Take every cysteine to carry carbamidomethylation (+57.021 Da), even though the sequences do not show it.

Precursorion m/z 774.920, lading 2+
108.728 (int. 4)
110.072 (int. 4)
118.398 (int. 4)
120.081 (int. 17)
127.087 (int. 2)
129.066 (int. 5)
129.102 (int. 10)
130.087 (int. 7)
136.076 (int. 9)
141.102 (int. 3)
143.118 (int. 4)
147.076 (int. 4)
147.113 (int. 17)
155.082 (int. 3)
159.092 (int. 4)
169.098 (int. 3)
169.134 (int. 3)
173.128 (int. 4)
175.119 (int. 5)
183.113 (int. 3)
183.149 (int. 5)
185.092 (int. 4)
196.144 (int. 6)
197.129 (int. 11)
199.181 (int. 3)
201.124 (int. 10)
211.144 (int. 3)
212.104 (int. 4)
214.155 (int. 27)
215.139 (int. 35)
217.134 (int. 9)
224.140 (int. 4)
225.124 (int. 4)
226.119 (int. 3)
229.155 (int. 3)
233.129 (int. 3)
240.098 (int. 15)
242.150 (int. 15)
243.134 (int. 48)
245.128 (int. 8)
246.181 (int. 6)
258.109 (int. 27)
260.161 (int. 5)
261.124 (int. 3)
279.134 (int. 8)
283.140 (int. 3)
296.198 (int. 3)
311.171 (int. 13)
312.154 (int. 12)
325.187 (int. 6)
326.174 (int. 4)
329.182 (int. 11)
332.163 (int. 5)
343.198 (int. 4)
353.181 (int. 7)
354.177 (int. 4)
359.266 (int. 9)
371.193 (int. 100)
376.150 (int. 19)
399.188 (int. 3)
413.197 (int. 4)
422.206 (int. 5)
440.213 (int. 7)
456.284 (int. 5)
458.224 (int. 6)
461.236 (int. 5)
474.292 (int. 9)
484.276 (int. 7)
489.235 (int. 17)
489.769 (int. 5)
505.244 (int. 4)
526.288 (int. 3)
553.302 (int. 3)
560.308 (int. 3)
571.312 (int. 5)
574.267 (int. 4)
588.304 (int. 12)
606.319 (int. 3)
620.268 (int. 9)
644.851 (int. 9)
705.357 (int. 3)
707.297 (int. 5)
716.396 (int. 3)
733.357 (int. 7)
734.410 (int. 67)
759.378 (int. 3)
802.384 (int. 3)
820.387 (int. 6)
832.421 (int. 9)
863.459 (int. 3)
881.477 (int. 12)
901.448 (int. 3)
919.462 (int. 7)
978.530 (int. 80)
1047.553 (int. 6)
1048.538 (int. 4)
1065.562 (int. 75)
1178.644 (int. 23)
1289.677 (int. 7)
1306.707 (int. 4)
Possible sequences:
- IEQISPFP(ox)FDLVK, 0.75
- something unlisted, 0.25
Measured neutral mass: 1547.825 Da
Ions assigned:
120.081 → imm F
129.102 → y_1-18
130.087 → y_1-17
147.113 → y_1
173.128 → int. IS-28
183.113 → int. IS-18
185.092 → int. SP
201.124 → int. IS
214.155 → int. QI-28
215.139 → a_2
217.134 → int. PF-28
225.124 → b_2-18
229.155 → y_2-17
233.129 → int. FP(ox)-28
240.098 → int. EQ-18
242.150 → int. QI
243.134 → b_2
245.128 → int. PF
246.181 → y_2
258.109 → int. EQ
261.124 → int. FP(ox)
311.171 → int. QIS-18
329.182 → int. QIS
332.163 → int. SPF
343.198 → a_3
353.181 → b_3-18
359.266 → y_3
371.193 → b_3
376.150 → int. P(ox)FD
456.284 → y_4-18
458.224 → int. EQIS
474.292 → y_4
484.276 → b_4
489.235 → int. P(ox)FDL
489.769 → y_8(2+)
505.244 → int. PFP(ox)F
553.302 → b_5-18
571.312 → b_5
588.304 → int. P(ox)FDLV
620.268 → int. PFP(ox)FD
644.851 → y_11-18(2+)
716.396 → y_6-18
733.357 → int. PFP(ox)FDL
734.410 → y_6
863.459 → y_7-18
881.477 → y_7
978.530 → y_8
1047.553 → y_9-18
1048.538 → y_9-17
1065.562 → y_9
1178.644 → y_10
1289.677 → y_11-17
1306.707 → y_11

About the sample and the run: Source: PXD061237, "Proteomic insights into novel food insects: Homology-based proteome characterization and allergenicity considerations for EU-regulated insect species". The sample: material: dried whole insect powder. Digestion protease: trypsin. Acquisition was done on Q Exactive HF.